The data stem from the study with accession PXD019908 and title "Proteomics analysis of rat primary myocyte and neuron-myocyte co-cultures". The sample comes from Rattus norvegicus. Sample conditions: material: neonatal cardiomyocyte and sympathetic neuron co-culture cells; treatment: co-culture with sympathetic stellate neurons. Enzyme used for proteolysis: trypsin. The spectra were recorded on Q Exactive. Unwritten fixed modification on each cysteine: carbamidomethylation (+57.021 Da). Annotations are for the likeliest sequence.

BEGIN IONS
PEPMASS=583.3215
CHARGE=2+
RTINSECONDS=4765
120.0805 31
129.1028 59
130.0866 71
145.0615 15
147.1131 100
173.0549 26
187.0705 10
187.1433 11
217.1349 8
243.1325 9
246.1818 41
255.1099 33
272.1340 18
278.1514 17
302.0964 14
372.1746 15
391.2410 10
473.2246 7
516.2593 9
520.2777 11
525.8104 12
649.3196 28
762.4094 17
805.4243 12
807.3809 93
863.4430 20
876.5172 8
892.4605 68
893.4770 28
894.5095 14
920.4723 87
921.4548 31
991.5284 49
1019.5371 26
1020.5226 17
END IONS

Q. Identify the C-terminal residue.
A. K, that is, lysine.

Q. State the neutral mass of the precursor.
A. By the relation M = (m/z − 1.00728) × 2, M is 1164.628 Da.

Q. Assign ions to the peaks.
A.
* 147.11 = y1
* 246.18 = y2
* 894.51 = y8
* 525.81 = y9^2+
* 272.13 = b2
* 516.26 = b4
* 807.38 = b7
* 920.47 = b8
* 1019.54 = b9
* 129.10 = y1-H2O
* 130.09 = y1-NH3
* 255.11 = b2-NH3
* 145.06 = int. SG
* 120.08 = imm F

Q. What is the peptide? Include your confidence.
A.
1. DRPFFSGLVK - very high
Probable second peptide in the scan: DGETLEELMK, charge 2, m/z 582.78; its peaks: b2 173.05, b3 302.10, y3 391.24, y4 520.28, y6 762.41